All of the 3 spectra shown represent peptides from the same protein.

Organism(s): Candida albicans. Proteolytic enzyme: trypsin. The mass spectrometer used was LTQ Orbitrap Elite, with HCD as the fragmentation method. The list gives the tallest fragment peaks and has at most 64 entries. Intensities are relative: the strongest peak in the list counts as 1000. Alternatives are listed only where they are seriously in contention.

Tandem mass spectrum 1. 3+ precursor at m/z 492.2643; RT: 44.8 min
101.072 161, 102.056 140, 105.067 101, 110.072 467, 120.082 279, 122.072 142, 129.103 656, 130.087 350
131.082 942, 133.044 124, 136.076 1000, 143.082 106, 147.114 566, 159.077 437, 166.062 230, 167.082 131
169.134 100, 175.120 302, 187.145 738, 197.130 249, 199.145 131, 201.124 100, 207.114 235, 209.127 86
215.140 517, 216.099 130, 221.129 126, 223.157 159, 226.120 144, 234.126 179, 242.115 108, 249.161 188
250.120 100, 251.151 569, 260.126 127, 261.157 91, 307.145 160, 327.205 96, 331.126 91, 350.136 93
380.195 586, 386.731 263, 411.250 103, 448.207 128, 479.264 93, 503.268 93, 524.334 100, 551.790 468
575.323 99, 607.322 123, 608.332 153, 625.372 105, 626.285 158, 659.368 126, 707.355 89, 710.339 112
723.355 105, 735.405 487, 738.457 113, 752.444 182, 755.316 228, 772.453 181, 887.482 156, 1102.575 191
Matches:
1. SATLSQDIRPVC(cam)K, 0.99
Labelled peaks:
131.08 → a_2+
129.10 → y_1-H2O+
147.11 → y_1+
551.79 → y_9++
159.08 → b_2+
130.09 → y_1-NH3+
386.73 → y_6++
1102.58 → y_9+
772.45 → y_6+
101.07 → Imm-Q
307.15 → y_2+
887.48 → y_7+
608.33 → y_10++
260.13 → b_3+
659.37 → y_5+
133.04 → Imm-C(cam)
242.12 → b_3-H2O+
503.27 → y_4+
331.13 → SQD internal

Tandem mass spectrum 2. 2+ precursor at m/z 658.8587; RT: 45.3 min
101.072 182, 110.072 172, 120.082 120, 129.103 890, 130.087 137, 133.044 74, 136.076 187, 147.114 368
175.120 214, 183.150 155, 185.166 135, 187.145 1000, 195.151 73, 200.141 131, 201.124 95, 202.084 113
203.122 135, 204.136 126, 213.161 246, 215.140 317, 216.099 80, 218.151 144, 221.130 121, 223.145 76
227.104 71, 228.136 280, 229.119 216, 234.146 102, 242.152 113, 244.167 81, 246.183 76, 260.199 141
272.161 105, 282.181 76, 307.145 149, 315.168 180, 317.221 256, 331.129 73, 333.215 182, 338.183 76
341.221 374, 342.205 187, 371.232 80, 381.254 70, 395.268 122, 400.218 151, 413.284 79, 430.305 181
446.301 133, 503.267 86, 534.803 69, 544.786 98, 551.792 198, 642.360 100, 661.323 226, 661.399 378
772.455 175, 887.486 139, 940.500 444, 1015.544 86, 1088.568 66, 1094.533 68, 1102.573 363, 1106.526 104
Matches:
1. TLSQDIRPVC(cam)K, 0.99
Labelled peaks:
187.15 → a_2+
129.10 → y_1-H2O+
147.11 → y_1+
1102.57 → y_9+
215.14 → b_2+
551.79 → y_9++
101.07 → Imm-Q
772.46 → y_6+
307.15 → y_2+
887.49 → y_7+
130.09 → y_1-NH3+
1015.54 → y_8+
503.27 → y_4+
133.04 → Imm-C(cam)
331.13 → SQD internal

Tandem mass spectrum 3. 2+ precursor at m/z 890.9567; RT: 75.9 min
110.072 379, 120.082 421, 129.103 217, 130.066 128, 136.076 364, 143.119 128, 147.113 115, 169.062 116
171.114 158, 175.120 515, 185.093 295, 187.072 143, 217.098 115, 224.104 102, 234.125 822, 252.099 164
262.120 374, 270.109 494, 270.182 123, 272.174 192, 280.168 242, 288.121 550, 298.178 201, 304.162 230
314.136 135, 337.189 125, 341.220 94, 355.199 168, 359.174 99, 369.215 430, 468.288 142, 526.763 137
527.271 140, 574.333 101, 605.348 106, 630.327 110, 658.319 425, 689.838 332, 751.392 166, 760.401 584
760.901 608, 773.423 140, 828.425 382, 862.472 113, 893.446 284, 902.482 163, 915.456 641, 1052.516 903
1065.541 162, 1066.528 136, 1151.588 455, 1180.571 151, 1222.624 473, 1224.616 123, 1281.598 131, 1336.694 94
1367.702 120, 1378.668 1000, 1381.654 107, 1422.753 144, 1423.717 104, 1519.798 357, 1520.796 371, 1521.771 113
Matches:
1. NFPSIAVHSGLPQEER, 0.99
Labelled peaks:
1052.52 → y_9+
234.13 → a_2+
915.46 → y_8+
760.90 → y_14++ iso1
760.40 → y_14++
175.12 → y_1+
1222.62 → y_11+
1151.59 → y_10+
369.22 → PSIA internal
658.32 → y_5+
120.08 → Imm-F
828.43 → y_7+
110.07 → Imm-H
262.12 → b_2+
1520.80 → y_14+ iso1
1519.80 → y_14+
185.09 → PS internal
280.17 → PSI-H2O internal
304.16 → y_2+
298.18 → PSI internal
355.20 → SGLP internal
751.39 → y_14-H2O++
171.11 → AV internal
1422.75 → y_13+
526.76 → y_9++
143.12 → AV-CO internal
630.33 → b_6+
359.17 → b_3+

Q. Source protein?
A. ATP-dependent RNA helicase SUB2 (SUB2, A0A1D8PKZ3).

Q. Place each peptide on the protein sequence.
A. SATLSQDIRPVCK (234-246), TLSQDIRPVCK (236-246), NFPSIAVHSGLPQEER (317-332).

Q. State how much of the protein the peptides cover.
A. 29/433 residues (7%).